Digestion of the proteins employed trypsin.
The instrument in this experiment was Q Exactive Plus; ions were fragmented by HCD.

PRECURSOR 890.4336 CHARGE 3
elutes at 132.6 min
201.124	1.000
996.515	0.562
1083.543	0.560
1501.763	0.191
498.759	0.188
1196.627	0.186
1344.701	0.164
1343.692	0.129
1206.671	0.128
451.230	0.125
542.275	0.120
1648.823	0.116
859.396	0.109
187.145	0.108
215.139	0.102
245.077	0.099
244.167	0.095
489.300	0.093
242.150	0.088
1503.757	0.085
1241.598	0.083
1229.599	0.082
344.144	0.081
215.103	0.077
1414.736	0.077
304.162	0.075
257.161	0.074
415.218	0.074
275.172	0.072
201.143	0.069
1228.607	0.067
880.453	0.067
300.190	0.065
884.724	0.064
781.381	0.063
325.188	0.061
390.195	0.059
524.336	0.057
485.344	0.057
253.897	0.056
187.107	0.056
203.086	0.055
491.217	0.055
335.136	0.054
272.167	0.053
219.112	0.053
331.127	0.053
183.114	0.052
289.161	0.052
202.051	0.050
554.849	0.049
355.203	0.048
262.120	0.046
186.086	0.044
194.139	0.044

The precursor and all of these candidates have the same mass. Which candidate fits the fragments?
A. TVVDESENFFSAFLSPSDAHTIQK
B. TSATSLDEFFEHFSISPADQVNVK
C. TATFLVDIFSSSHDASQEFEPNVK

Answer: A

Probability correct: 99%
Labelled peaks: b2+ (201.124), y9+ (996.515), y10+ (1083.543), y14+ (1501.763), y9++ (498.759), y11+ (1196.627), y12+ M+1 (1344.701), y12+ (1343.692), y10++ (542.275), y15+ (1648.823), internal TI-CO (187.145), internal TI (215.139), internal DE (245.077), y4+ (489.300), internal IQ (242.150), internal VDE (344.144), internal VD (215.103), y13+ (1414.736), y2-H2O+ (257.161), b4+ (415.218), y2+ (275.172), b3+ (300.190), internal VD-CO (187.107), internal AF (219.112), internal SEN (331.127), b2-H2O+ (183.114), internal NF (262.120)